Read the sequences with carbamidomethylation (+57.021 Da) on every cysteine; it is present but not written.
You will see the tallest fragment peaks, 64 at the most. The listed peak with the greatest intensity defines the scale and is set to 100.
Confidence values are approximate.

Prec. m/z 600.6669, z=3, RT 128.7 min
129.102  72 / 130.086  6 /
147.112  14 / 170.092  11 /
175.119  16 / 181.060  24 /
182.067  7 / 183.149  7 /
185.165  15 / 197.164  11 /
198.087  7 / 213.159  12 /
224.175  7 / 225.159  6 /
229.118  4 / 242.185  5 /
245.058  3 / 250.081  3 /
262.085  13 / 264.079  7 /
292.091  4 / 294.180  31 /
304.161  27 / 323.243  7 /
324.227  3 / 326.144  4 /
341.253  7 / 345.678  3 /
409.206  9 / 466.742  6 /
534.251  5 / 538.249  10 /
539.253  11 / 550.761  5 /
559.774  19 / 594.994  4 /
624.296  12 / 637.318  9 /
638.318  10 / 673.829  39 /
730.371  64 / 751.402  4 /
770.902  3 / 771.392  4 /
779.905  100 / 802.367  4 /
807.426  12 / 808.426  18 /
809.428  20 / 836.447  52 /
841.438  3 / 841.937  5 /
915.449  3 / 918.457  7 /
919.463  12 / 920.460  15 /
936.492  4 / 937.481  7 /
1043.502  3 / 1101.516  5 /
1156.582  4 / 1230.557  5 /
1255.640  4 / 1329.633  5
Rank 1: KLVIVEGELERTEER, probability 0.99
Modified residues: none; Chemical formula: C77H134N22O27; Backbone bonds with an ion: 11 of 14; Precursor neutral mass: 1798.979 Da
Ion assignments: 175.119 is y1 | 185.165 is int. LV-CO | 213.159 is int. LV | 224.175 is b2-H2O | 225.159 is b2-NH3 | 229.118 is int. VE | 242.185 is b2 | 304.161 is y2 | 323.243 is b3-H2O | 324.227 is b3-NH3 | 341.253 is b3 | 345.678 is y5 2+ | 466.742 is y7 2+ | 534.251 is y4 | 559.774 is y9 2+ | 594.994 is precursor-NH3 3+ | 624.296 is y10 2+ | 673.829 is y11 2+ | 730.371 is y12 2+ | 770.902 is y13-H2O 2+ | 771.392 is y13-NH3 2+ | 779.905 is y13 2+ | 802.367 is y6-NH3 | 836.447 is y14 2+ | 915.449 is y7-NH3 | 1043.502 is y8-H2O | 1101.516 is y9-NH3 | 1230.557 is y10-NH3 | 1329.633 is y11-NH3

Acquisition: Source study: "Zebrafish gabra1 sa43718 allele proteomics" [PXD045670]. The sample was taken from Danio rerio. Sample conditions: material: whole brain homogenate. Proteins were subjected to digestion with trypsin. Acquired on Q Exactive.